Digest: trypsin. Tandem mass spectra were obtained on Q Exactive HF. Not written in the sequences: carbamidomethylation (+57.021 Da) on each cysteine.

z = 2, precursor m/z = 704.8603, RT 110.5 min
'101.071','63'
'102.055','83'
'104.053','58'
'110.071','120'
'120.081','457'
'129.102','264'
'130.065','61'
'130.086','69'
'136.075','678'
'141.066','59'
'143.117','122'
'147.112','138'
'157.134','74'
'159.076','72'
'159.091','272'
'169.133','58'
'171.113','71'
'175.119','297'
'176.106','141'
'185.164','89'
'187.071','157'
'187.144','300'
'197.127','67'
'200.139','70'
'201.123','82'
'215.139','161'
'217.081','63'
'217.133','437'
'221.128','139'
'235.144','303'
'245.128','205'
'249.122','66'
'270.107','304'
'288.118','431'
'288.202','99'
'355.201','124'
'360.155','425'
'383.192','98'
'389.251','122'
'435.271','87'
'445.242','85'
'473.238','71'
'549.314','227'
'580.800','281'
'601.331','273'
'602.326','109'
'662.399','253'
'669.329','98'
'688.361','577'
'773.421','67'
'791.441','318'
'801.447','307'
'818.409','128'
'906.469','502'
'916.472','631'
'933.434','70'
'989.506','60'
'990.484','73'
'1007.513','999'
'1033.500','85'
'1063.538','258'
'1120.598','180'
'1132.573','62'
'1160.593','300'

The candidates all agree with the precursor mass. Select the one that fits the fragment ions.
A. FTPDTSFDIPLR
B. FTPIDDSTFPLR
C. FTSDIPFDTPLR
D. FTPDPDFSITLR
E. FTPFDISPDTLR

E
Matched ions (b and y): 6 for A, 6 for B, 6 for C, 7 for D and 11 for E.

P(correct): 99%
Annotation: Imm-F 120.081 | y1 175.119 | a2 221.128 | b2 249.122 | y2 288.202 | int PFD 360.155 | y3 389.251 | int PFDI 473.238 | y10++ 580.800 | y5 601.331 | y6 688.361 | y7 801.447 | y8 916.472 | y9 1063.538 | y10 1160.593
Another precursor seems to contribute: ADTLTDEINFLR [z=2] - b2 187.071 | b3 288.118 | y3 435.271 | y4 549.314 | y5 662.399 | y6 791.441 | y7 906.469 | y8 1007.513 | y9 1120.598